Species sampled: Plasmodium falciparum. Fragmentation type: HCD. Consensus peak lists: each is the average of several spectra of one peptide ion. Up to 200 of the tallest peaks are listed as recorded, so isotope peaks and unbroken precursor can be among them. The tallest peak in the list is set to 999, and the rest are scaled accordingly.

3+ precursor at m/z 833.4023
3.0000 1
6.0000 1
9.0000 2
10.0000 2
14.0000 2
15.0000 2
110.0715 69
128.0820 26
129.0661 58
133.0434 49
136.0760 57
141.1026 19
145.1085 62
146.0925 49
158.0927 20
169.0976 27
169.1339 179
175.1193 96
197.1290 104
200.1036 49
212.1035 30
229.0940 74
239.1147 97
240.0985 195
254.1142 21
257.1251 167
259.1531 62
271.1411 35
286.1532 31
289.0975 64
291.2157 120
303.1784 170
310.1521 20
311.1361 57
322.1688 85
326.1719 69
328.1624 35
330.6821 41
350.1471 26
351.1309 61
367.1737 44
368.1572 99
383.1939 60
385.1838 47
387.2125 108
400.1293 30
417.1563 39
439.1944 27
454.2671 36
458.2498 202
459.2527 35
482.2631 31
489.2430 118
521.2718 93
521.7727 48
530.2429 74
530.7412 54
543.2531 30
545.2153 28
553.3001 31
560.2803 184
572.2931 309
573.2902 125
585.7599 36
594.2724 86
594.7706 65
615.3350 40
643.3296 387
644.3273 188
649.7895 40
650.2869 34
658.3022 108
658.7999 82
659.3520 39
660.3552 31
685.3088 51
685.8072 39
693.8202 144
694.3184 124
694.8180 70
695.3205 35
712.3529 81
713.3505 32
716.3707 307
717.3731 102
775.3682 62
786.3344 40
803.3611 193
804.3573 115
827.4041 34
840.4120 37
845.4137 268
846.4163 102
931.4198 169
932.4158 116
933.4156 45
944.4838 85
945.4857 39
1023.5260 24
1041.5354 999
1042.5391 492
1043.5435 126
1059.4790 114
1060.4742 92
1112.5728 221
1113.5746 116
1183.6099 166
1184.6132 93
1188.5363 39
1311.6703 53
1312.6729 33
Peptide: [iTRAQ4plex]-NQANAC[Carbamidomethyl]QQQQAAPVEGVAGEQR
Confidence: 99%
Modified residues: an iTRAQ 4-plex tag on the N-terminus and carbamidomethylation on C6 | Chemical formula: C97[13C]3H164N35[15N]O37S | Order taken from the database: G19-E20
Peak annotations: {"1041.54": "y10", "1042.54": "y10 isotope", "643.33": "b5", "572.29": "b4", "716.37": "y7", "845.41": "y8", "1112.57": "y11", "458.25": "b3", "803.36": "b6", "644.33": "b5 isotope", "560.28": "y5", "169.13": "internal PV-CO", "303.18": "y2", "931.42": "b7", "257.13": "internal QQ", "1183.61": "y12", "1043.54": "y10 2nd isotope", "573.29": "b4 isotope", "489.24": "y4", "1113.57": "y11 isotope", "932.42": "b7 isotope", "804.36": "b6 isotope", "1059.48": "b8", "387.21": "b2", "197.13": "internal PV", "846.42": "y8 isotope", "717.37": "y7 isotope", "175.12": "y1", "1184.61": "y12 isotope", "521.27": "y10++", "1060.47": "b8 isotope", "944.48": "y9", "326.17": "internal PVE", "289.10": "internal C[Carbamidomethyl]Q", "775.37": "a6", "145.11": "whole tag", "259.15": "b1", "383.19": "internal PVEG", "129.07": "internal AG", "1311.67": "y13", "133.04": "imm. C(cam)", "200.10": "internal QA", "521.77": "y10++ isotope", "385.18": "internal QQQ", "933.42": "b7 2nd isotope", "615.34": "a5", "786.33": "b6-NH3", "659.35": "y6", "417.16": "internal C[Carbamidomethyl]QQ", "945.49": "y9 isotope", "459.25": "b3 isotope", "328.16": "internal QQA", "271.14": "internal QAA", "827.40": "parent-H2O+++", "1312.67": "y13 isotope", "482.26": "internal PVEGV", "286.15": "y2-NH3", "660.36": "y6 isotope", "553.30": "internal PVEGVA", "543.25": "y5-NH3", "545.22": "internal C[Carbamidomethyl]QQQ", "169.10": "internal AP", "1023.53": "y10-H2O", "158.09": "y1-NH3", "141.10": "internal AP-CO"}